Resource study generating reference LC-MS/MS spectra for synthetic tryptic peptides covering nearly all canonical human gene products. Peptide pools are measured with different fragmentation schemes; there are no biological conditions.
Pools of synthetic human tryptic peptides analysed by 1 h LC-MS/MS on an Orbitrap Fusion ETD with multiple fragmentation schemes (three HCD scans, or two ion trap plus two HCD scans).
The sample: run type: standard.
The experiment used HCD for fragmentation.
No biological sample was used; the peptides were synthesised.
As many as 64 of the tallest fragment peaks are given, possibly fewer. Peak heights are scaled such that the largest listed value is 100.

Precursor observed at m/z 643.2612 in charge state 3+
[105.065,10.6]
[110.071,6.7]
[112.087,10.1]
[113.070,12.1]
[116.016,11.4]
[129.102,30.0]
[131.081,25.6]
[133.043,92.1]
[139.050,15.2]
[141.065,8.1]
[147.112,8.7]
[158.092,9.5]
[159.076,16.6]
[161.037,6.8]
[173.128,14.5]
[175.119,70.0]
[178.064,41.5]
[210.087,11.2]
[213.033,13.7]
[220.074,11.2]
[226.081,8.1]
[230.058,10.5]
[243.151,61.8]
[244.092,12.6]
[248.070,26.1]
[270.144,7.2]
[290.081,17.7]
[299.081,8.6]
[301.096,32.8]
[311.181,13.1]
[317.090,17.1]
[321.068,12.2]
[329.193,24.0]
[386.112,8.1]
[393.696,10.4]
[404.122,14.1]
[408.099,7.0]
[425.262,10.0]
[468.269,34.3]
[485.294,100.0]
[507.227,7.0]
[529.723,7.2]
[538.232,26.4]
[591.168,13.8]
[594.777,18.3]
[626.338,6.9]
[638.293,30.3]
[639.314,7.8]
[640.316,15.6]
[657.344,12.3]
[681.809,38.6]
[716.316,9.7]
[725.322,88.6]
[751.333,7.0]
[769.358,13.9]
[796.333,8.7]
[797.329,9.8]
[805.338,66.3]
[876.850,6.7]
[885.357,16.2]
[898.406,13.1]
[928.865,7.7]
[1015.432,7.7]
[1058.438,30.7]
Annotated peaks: y1+ +R (175.119), y4+ +GPR (485.294), y4++ (243.151), y6+ +GD (657.344), y7++ +E (393.696), y9++ +C[+57.0215]E (538.232), y10++ +I (594.777), y11++ +S (638.293), y12++ +S (681.809), y13++ +S (725.322), y14++ +C[+57.0215] (805.338), y15++ +C[+57.0215] (885.357), y16++ +S (928.865), b2+ +AS (159.076), y1-NH3+ (158.092), y4-NH3+ (468.269), y6-NH3+ (640.316), y7-NH3+ (769.358), y8-NH3+ (898.406), y9-NH3+ (1058.438), y9-NH3++ (529.723), y13-H2O++ (716.316), y14-H2O++ (796.333), b2-H2O+ (141.065), b3-H2O+ (301.096), a2+ (131.081), internal SC[+57.0215]-CO (220.074), internal SC[+57.0215]-H2O (230.058), internal SC[+57.0215] (248.070), internal C[+57.0215]E (290.081), internal GPR (311.181), internal C[+57.0215]C[+57.0215] (321.068), internal SC[+57.0215]C[+57.0215] (408.099), immonium R-NH3 (112.087), immonium C(cam) (133.043)
Top hit: ASC[+57.0215]C[+57.0215]SSSIC[+57.0215]EEGDGPRR
Chance of being right: 99%
Calculated mass: 1926.7618 Da; Mass error: -0.0 ppm; Bonds covered: 12 of 16; Order not shown by the fragments: C9-E10, G12-D13, G14-R16